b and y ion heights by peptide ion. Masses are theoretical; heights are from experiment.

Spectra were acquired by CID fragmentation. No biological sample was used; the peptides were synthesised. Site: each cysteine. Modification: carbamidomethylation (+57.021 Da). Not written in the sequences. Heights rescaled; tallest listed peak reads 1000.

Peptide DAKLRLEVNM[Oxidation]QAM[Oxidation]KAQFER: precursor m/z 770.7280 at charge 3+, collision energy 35
226.119,21 <y3^2+>
290.148,12 <y4^2+>
304.162,63 <y2>
315.166,35 <b3>
325.666,17 <y5^2+>
349.221,10 <b6^2+>
389.714,80 <y6^2+>
428.250,72 <b4>
451.230,207 <y3>
463.232,117 <y7^2+>
463.277,117 <b8^2+>
498.750,115 <y8^2+>
520.298,99 <b9^2+>
579.289,335 <y4>
584.352,143 <b5>
593.816,89 <b10^2+>
636.297,176 <y10^2+>
650.326,1000 <y5>
657.845,285 <b11^2+>
693.319,353 <y11^2+>
693.364,353 <b12^2+>
697.436,224 <b6>
742.853,408 <y12^2+>
778.421,298 <y6>
807.374,81 <y13^2+>
826.478,384 <b7>
830.929,85 <b14^2+>
863.916,101 <y14^2+>
866.448,223 <b15^2+>
925.456,703 <y7>
925.547,703 <b8>
930.477,125 <b16^2+>
996.493,337 <y8>
998.509,204 <y16^2+>
1004.011,46 <b17^2+>
1039.589,281 <b9>
1062.556,58 <y17^2+>
1068.532,468 <b18^2+>
1124.552,111 <y9>
1186.625,60 <b10>
1271.587,24 <y10>
1314.683,73 <b11>
1385.630,61 <y11>
1385.721,61 <b12>
1484.698,3 <y12>
1532.756,17 <b13>

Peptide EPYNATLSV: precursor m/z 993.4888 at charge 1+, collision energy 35
318.202,13 <y3>
390.166,11 <b3>
419.250,27 <y4>
490.287,29 <y5>
504.209,49 <b4>
575.246,170 <b5>
604.330,125 <y6>
676.294,311 <b6>
767.393,83 <y7>
789.378,1000 <b7>
864.446,16 <y8>
876.410,554 <b8>

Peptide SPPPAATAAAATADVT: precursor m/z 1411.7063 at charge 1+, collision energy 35
405.198,1 <y4>
450.235,3 <b5>
506.246,1 <y5>
521.272,10 <b6>
577.283,4 <y6>
622.320,19 <b7>
648.320,4 <y7>
693.357,47 <b8>
719.357,13 <y8>
764.394,89 <b9>
790.394,19 <y9>
835.431,141 <b10>
891.442,6 <y10>
906.468,184 <b11>
962.479,14 <y11>
1007.516,94 <b12>
1033.516,8 <y12>
1078.553,186 <b13>
1130.569,16 <y13>
1193.580,505 <b14>
1227.622,662 <y14>
1292.648,1000 <b15>
1324.674,48 <y15>

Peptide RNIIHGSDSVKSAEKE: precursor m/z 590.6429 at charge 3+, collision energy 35
203.103,5 <y3^2+>
249.163,8 <b4^2+>
271.151,17 <b2>
276.155,128 <y2>
282.137,9 <y5^2+>
317.693,339 <b5^2+>
346.185,210 <y6^2+>
346.204,210 <b6^2+>
384.235,99 <b3>
389.720,166 <b7^2+>
405.198,46 <y3>
439.235,136 <y8^2+>
447.233,507 <b8^2+>
476.235,83 <y4>
490.749,225 <b9^2+>
497.319,642 <b4>
540.264,133 <y10^2+>
540.283,133 <b10^2+>
563.267,302 <y5>
568.775,223 <y11^2+>
604.331,138 <b11^2+>
634.378,358 <b5>
637.305,137 <y12^2+>
647.847,60 <b12^2+>
683.365,156 <b13^2+>
691.362,247 <y6>
691.400,247 <b6>
693.847,30 <y13^2+>
747.887,1000 <b14^2+>
750.389,20 <y14^2+>
778.432,24 <b7>
790.430,67 <y7>
807.410,48 <y15^2+>
811.934,557 <b15^2+>
877.463,136 <y8>
893.459,164 <b8>
980.491,31 <b9>
992.490,71 <y9>
1079.521,180 <y10>
1079.559,180 <b10>
1136.543,121 <y11>
1207.654,5 <b11>
1273.602,9 <y12>
1365.723,1 <b13>

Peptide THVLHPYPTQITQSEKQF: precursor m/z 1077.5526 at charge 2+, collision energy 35
338.182,109 <b3>
422.240,40 <y3>
451.266,126 <b4>
551.282,34 <y4>
554.785,9 <y9^2+>
588.325,401 <b5>
638.314,57 <y5>
644.346,57 <b11^2+>
685.378,56 <b6>
694.870,23 <b12^2+>
735.367,7 <y12^2+>
766.373,35 <y6>
802.415,72 <b14^2+>
848.441,276 <b7>
852.423,68 <y14^2+>
866.936,146 <b15^2+>
867.421,324 <y7>
908.965,45 <y15^2+>
930.984,610 <b16^2+>
945.494,21 <b8>
958.499,208 <y16^2+>
980.505,90 <y8>
995.013,1000 <b17^2+>
1027.029,13 <y17^2+>
1046.542,55 <b9>

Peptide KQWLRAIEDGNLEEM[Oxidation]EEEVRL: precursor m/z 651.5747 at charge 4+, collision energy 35
238.147,6 <b5^3+>
257.161,9 <b2>
261.826,3 <b6^3+>
288.203,339 <y2>
323.182,10 <y5^2+>
380.877,7 <b9^3+>
387.271,185 <y3>
392.235,11 <b6^2+>
399.884,4 <b10^3+>
437.898,6 <b11^3+>
443.240,53 <b3>
448.777,18 <b7^2+>
461.221,205 <y7^2+>
475.593,70 <b12^3+>
513.298,135 <b8^2+>
516.314,268 <y4>
518.607,161 <b13^3+>
525.742,149 <y8^2+>
561.621,106 <b14^3+>
570.812,82 <b9^2+>
599.322,103 <b10^2+>
610.633,414 <b15^3+>
645.357,235 <y5>
656.344,101 <b11^2+>
683.325,26 <y17^3+>
696.662,361 <b17^3+>
712.425,16 <b5>
712.886,483 <b12^2+>
721.020,18 <y18^3+>
732.338,45 <y12^2+>
739.676,526 <b18^3+>
774.399,348 <y6>
777.407,921 <b13^2+>
783.462,28 <b6>
789.851,18 <y13^2+>
824.732,1000 <b20^3+>
825.732,640 <y20^3+>
841.928,545 <b14^2+>
854.373,73 <y14^2+>
896.547,6 <b7>
910.915,151 <y15^2+>
915.446,240 <b15^2+>
921.435,137 <y7>
946.433,14 <y16^2+>
979.967,153 <b16^2+>
1024.484,8 <y17^2+>
1025.589,18 <b8>
1044.489,56 <b17^2+>
1050.477,86 <y8>
1109.010,218 <b18^2+>
1140.616,3 <b9>
1158.544,1 <b19^2+>
1179.520,12 <y9>
1236.595,1 <b20^2+>
1311.680,1 <b11>

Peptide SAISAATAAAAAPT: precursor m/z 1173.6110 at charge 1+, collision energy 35
430.230,1 <y5>
501.267,5 <y6>
572.304,5 <y7>
602.314,1 <b7>
673.352,12 <y8>
744.389,32 <y9>
815.426,98 <y10>
886.463,310 <b11>
902.458,1 <y11>
957.500,1000 <b12>
1054.553,26 <b13>
1086.579,1 <y13>

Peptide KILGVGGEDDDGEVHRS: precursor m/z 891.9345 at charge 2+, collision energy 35
262.151,25 <y2>
355.270,58 <b3>
377.727,1 <b8^2+>
399.210,108 <y3>
412.292,29 <b4>
435.240,6 <b9^2+>
498.278,207 <y4>
511.360,210 <b5>
515.215,16 <y9^2+>
550.267,19 <b11^2+>
568.382,46 <b6>
608.247,23 <y11^2+>
625.403,45 <b7>
627.321,45 <y5>
636.758,108 <y12^2+>
643.299,17 <b13^2+>
684.342,1000 <y6>
686.292,66 <y13^2+>
714.803,144 <y14^2+>
754.446,96 <b8>
761.363,18 <b15^2+>
771.345,445 <y15^2+>
799.369,522 <y7>
827.887,207 <y16^2+>
839.413,304 <b16^2+>
869.473,327 <b9>
914.396,415 <y8>
984.500,360 <b10>
1029.423,208 <y9>
1099.527,630 <b11>
1156.548,11 <b12>
1158.466,66 <y10>
1215.487,257 <y11>
1272.509,969 <y12>
1285.591,121 <b13>
1371.577,122 <y13>
1384.659,102 <b14>
1428.599,367 <y14>
1521.718,63 <b15>
1541.683,134 <y15>
1654.767,23 <y16>
1677.819,1 <b16>

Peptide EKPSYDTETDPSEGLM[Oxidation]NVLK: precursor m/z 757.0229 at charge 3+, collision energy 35
237.158,1 <y4^2+>
258.145,6 <b2>
260.197,47 <y2>
303.150,2 <b5^2+>
355.198,10 <b3>
359.265,18 <y3>
367.217,6 <y6^2+>
395.728,5 <y7^2+>
411.187,8 <b7^2+>
442.230,14 <b4>
460.250,30 <y8^2+>
473.308,68 <y4>
475.709,17 <b8^2+>
503.766,17 <y9^2+>
526.233,22 <b9^2+>
552.292,1000 <y10^2+>
583.746,162 <b10^2+>
605.293,32 <b5>
609.805,170 <y11^2+>
620.344,170 <y5>
632.272,35 <b11^2+>
660.329,70 <y12^2+>
675.788,102 <b12^2+>
720.320,60 <b6>
724.851,77 <y13^2+>
733.428,110 <y6>
740.310,217 <b13^2+>
768.820,20 <b14^2+>
775.374,27 <y14^2+>
790.449,610 <y7>
821.368,35 <b7>
825.362,79 <b15^2+>
832.888,13 <y15^2+>
898.880,71 <b16^2+>
914.419,45 <y16^2+>
919.492,191 <y8>
950.410,77 <b8>
955.902,25 <b17^2+>
957.935,57 <y17^2+>
1005.436,237 <b18^2+>
1006.462,567 <y18^2+>
1006.524,567 <y9>
1051.458,64 <b9>
1061.978,232 <b19^2+>
1070.509,11 <y19^2+>
1103.577,360 <y10>
1166.485,533 <b10>
1218.604,52 <y11>
1263.538,4 <b11>
1319.651,11 <y12>
1350.570,23 <b12>
1448.694,3 <y13>
1479.612,6 <b13>
1536.634,1 <b14>
1549.741,1 <y14>
1649.718,1 <b15>
1664.768,1 <y15>

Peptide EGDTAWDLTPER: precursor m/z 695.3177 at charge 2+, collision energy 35
302.098,45 <b3>
304.162,20 <y2>
401.214,1000 <y3>
403.146,32 <b4>
458.730,20 <y7^2+>
474.183,189 <b5>
494.248,6 <y8^2+>
502.262,728 <y4>
544.772,14 <y9^2+>
602.286,21 <y10^2+>
615.346,204 <y5>
660.262,167 <b6>
730.373,546 <y6>
775.289,77 <b7>
888.373,210 <b8>
916.452,689 <y7>
987.489,148 <y8>
989.421,327 <b9>
1086.474,1 <b10>
1088.537,67 <y9>
1203.564,14 <y10>
1215.516,68 <b11>
1260.585,3 <y11>

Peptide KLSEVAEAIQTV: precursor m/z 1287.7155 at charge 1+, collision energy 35
458.261,7 <b4>
460.277,2 <y4>
531.314,2 <y5>
557.329,55 <b5>
628.366,91 <b6>
660.356,3 <y6>
731.393,13 <y7>
757.409,189 <b7>
828.446,378 <b8>
830.462,15 <y8>
941.530,1000 <b9>
959.504,7 <y9>
1046.536,6 <y10>
1069.589,702 <b10>
1159.620,7 <y11>
1170.636,603 <b11>